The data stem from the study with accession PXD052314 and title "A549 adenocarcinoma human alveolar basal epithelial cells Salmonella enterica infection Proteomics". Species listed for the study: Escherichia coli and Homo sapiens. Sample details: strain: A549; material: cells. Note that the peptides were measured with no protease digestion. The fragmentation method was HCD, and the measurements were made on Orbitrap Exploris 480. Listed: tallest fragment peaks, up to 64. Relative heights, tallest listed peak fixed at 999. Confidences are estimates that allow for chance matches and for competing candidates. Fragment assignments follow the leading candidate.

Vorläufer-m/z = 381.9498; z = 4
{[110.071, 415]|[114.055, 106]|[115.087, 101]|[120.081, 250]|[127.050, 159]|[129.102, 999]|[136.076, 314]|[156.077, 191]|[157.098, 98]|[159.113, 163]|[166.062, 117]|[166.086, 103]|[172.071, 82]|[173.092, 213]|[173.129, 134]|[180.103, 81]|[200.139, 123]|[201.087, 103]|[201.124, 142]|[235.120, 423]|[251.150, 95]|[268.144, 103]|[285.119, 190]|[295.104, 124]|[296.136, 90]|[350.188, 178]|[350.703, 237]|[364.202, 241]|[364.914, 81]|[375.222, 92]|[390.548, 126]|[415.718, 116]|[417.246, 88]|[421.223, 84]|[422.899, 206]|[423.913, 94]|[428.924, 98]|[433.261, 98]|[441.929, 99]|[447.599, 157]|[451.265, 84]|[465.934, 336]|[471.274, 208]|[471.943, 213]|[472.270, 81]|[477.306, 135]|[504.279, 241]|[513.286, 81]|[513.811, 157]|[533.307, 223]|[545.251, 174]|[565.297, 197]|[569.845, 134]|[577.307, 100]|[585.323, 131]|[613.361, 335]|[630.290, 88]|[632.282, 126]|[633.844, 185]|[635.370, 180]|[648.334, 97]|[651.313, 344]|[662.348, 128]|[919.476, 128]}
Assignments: 110.07 -> imm H; 127.05 -> b2-H2O; 201.12 -> y2-H2O; 390.55 -> y10³⁺; 422.90 -> y11³⁺; 533.31 -> y5; 585.32 -> y10²⁺; 633.84 -> y11²⁺; 662.35 -> y6
Ranked matches:
* SGNPHIEKESARSI [0.90]
Calculated monoisotopic mass: 1523.7692 Da | Precursor error: +0.6 ppm | Matched intensity: 16% | Bond coverage: 4 of 13 | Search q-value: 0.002 | Protein: Calcineurin B homologous protein 3 (TESC, Q96BS2) | Residues: 144-157 | Organism: Homo sapiens | Neutral mass: 1523.770 Da | Order not fixed by the main ion series: S1-N3, H5-K8, S10-I14